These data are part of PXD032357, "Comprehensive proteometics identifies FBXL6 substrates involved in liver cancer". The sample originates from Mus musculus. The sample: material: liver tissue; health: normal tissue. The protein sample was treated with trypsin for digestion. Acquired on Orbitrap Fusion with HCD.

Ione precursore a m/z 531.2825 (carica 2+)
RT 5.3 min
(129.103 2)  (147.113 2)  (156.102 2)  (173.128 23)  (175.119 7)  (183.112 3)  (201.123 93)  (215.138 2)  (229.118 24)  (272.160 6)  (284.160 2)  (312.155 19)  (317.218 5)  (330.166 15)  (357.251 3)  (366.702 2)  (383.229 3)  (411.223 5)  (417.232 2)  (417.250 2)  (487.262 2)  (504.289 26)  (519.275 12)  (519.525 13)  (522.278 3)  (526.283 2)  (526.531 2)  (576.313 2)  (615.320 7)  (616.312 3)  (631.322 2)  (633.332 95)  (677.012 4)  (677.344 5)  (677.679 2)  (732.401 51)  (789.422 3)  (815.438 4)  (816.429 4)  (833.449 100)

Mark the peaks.
y1 +R = 175.119 | y3 +SK[GG] = 504.289 | y4 +E = 633.332 | y5 +V = 732.401 | y5++ = 366.702 | y6 +T = 833.449 | y6++ = 417.232 | b2 +DI = 229.118 | b3 +T = 330.166 | y3-NH3 = 487.262 | y4-H2O = 615.320 | y4-NH3 = 616.312 | y6-H2O = 815.438 | y6-NH3 = 816.429 | b3-H2O = 312.155 | b4-H2O = 411.223 | a2 = 201.123 | precursor-H2O++ = 522.278 | int IT = 215.138

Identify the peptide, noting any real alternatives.
DITVESK[GG]R
Match probability: 0.99

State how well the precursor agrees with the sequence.
Calculated m/z: 531.2829; error: -0.8 ppm.